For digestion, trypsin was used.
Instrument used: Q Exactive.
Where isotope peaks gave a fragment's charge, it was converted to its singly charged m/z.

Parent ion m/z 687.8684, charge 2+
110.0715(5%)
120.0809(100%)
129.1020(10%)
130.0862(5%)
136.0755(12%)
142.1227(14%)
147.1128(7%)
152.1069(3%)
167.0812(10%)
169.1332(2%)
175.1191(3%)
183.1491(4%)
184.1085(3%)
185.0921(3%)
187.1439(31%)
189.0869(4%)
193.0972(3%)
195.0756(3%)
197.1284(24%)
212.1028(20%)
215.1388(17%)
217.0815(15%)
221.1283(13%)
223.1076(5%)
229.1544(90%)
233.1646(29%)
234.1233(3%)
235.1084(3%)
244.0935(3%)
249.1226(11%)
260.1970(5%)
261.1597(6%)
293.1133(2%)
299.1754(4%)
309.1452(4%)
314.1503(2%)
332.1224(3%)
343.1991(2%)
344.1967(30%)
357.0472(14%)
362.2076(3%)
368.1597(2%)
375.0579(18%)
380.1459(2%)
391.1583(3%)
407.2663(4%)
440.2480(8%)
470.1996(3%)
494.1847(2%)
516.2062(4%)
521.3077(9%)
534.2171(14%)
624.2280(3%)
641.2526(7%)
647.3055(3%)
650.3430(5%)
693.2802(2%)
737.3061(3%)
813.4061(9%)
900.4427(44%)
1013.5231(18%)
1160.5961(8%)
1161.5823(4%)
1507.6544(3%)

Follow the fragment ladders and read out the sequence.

With m/z 687.8684 and charge 2+, the precursor has a neutral mass of 1373.722 Da.

In the y series, reading runs from the C-terminus and begins at water plus a proton (19.018):
y1 147.1128: +128.0950 = K
y2 260.1970: +113.0842 = L/I
y3 407.2663: +147.0693 = F
y4 521.3077: +114.0414 = N
y6 813.4061: +292.0984 = a mass that would fit E + Y
y7 900.4427: +87.0366 = S
y8 1013.5231: +113.0804 = L/I
y9 1160.5961: +147.0730 = F
Remaining mass between the last y ion and MH+: 214.13 = a mass that would fit L/I + T

The b-ion series, read from the N-terminus, with a start of 1.007 (one proton):
b2 215.1388: +214.1315 = a mass that would fit L/I + T
b3 362.2076: +147.0688 = F

These singly charged ions give only part of the sequence: (214.1315 Da)FLS(292.0984 Da)NFLK. L is written for L/I.

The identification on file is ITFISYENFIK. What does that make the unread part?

214.1315 = IT (calculated 214.132)
292.0984 = YE (calculated 292.106)
The whole peptide comes to 1373.723 Da, against 1373.722 measured.

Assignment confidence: confident, 99%
Matched peaks: imm(F) = 120.0809; y7 = 900.4427; a2 = 187.1439; b3-H2O = 344.1967; FI-CO internal = 233.1646; b2-H2O = 197.1284; y8 = 1013.5231; b2 = 215.1388; TF-CO internal = 221.1283; imm(Y) = 136.0755; TF internal = 249.1226; y1-H2O = 129.1020; y6 = 813.4061; y4 = 521.3077; y9 = 1160.5961; y1 = 147.1128; FI internal = 261.1597; y2 = 260.1970; y1-NH3 = 130.0862; y3 = 407.2663; EN internal = 244.0935; b3 = 362.2076; ENF internal = 391.1583; SYE internal = 380.1459; YE internal = 293.1133; SYEN internal = 494.1847